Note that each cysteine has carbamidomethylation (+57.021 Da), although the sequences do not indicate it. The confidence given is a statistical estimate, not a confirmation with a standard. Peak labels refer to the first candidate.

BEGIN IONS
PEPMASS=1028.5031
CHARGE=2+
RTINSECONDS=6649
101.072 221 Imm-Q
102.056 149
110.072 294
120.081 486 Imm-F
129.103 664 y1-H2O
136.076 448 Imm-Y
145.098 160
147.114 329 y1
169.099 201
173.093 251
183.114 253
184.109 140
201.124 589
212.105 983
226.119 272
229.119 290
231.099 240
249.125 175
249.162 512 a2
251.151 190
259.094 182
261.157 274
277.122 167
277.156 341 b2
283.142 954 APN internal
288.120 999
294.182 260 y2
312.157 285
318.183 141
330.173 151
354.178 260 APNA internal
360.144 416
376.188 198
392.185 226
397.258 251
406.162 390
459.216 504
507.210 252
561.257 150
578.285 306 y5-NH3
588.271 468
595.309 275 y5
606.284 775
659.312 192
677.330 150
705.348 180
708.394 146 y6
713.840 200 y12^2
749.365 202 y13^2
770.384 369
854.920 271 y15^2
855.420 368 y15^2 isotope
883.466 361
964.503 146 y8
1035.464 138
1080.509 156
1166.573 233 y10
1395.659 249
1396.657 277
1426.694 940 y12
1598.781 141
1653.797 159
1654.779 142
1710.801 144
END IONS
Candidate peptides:
1. IYAPNAPYSDQQLSDVFK	0.90
Modifications: none
Chemical formula: C94H138N22O30
Precursor mass error: -1.6 ppm
Intensity explained: 37%
Bond coverage: 10 of 17
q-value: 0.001
Neutral mass: 2054.992 Da
Stretches of unproven order: I1-Y2, P4-N5, P7-Y8, S9-D10, S14-V16

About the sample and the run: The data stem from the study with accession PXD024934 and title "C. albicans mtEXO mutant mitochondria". The material is from Candida albicans. Experimental condition: material: isolated mitochondria; extract: FASP trypsin digest. The protease here was trypsin. Peptides were fragmented with HCD and the spectra were recorded on LTQ Orbitrap Elite.